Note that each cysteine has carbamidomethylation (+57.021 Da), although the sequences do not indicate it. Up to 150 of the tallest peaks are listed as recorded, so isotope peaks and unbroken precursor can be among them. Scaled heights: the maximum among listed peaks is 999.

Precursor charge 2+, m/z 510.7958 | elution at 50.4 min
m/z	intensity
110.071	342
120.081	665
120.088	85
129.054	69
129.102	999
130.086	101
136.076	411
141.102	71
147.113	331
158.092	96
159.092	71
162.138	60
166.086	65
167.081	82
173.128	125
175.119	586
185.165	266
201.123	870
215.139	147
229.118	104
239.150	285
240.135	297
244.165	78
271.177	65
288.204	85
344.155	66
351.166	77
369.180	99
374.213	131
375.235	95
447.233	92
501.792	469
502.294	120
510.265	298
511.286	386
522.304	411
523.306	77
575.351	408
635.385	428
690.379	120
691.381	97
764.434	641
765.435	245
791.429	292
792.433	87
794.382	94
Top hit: QKEIFSLR
How sure: high, 99%
Alternative assignments: none close
Monoisotopic mass: 1019.5764 Da
Mass error: +0.7 ppm
Cleavages seen: 6 of 7
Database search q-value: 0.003
Observed mass: 1019.577 Da
Peak annotations: 201.12 SL internal; 120.08 immonium F; 764.43 y(6)+; 175.12 y(1)+; 501.79 precursor-H2O++; 635.39 y(5)+; 522.30 y(4)+; 240.14 b(2)-NH3+; 239.15 b(2)-H2O+; 765.44 y(6)+ M+1; 173.13 SL-CO internal; 502.29 precursor-H2O++ M+1; 369.18 b(3)-NH3+; 158.09 y(1)-NH3+; 375.24 y(3)+; 288.20 y(2)+; 523.31 y(4)+ M+1; 271.18 y(2)-NH3+

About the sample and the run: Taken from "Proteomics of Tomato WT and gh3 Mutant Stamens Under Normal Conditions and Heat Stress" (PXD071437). Material from Solanum lycopersicum was analysed. Sample conditions: strain: Micro-Tom; material: stamens from 10 mm floral buds. Cleaved with trypsin. Source instrument: Q Exactive.